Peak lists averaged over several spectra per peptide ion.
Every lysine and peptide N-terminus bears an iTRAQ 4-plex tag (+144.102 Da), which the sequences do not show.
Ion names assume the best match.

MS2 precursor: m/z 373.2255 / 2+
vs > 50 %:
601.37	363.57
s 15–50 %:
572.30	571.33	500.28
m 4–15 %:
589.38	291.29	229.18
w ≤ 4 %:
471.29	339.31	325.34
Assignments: 500.28: b5; 571.33: b6 +A; 229.18: y2-NH3
ID: AAAAAAR (0.90)
Chemical formula: C28[13C]3H56N11[15N]O9 | Cleavages seen: 2 of 6 | Residues the ladder does not order: A1-A5

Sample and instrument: Biological source: Arabidopsis thaliana. The peptide ions were fragmented by CID. Fragment tolerance: 0.5 m/z.